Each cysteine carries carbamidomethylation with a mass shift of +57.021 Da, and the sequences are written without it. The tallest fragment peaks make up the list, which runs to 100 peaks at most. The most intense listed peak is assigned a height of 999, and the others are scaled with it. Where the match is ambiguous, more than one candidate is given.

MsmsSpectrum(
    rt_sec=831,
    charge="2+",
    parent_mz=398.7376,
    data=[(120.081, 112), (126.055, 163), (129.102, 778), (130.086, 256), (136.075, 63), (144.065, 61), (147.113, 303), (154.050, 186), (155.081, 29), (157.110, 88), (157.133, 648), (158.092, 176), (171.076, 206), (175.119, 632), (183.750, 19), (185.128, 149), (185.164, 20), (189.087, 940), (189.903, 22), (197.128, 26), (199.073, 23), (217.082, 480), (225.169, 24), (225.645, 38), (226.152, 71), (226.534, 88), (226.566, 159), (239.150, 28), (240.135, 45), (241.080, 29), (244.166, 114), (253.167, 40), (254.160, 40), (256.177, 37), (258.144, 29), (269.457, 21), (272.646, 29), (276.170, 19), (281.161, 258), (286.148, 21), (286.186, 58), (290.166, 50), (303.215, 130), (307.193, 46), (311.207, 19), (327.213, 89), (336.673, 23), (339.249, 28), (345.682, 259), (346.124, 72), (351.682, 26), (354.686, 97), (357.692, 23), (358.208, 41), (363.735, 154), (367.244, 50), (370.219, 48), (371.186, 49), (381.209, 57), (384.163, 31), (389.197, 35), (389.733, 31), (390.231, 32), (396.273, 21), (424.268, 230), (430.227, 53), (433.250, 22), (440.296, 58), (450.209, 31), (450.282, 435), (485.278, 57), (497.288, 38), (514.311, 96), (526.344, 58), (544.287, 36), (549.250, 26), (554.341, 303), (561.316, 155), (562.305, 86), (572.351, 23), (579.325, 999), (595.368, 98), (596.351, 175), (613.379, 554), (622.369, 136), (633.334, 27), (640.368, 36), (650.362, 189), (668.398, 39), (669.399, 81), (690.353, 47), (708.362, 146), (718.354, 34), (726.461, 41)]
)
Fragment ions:
y1-H2O+	129.102
y1-NH3+	130.086
y1+	147.113
b2+	254.160
y2-H2O+	258.144
a3+	339.249
b3+	367.244
parent-H2O++	389.733
parent-NH3++	390.231
a4+	396.273
b4+	424.268
y4+	430.227
a6+	622.369
b6-NH3+	633.334
y6+	640.368
b6+	650.362
Best match: RPIGPEK 90%
Error: +0.5 ppm | Bonds covered: 5 of 6 | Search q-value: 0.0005 | From protein: Acetyltransferase (Ferpe_1240, H9UCT5) | Residues: 30-36 | Species: Fervidobacterium pennivorans
Another precursor seems to contribute: AIVRNPK (2+), giving b2+ 185.128, y2+ 244.166, y3+ 358.208, b4+ 440.296, y4+ 514.311, b5+ 554.341, y5+ 613.379, y6+ 726.461

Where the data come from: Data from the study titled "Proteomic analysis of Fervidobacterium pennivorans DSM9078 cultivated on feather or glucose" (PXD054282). organism=Fervidobacterium pennivorans DSM 9078. Sample conditions: strain: DSM 9078; genome: CP003260. For digestion, trypsin was used. The data come from Orbitrap Exploris 480.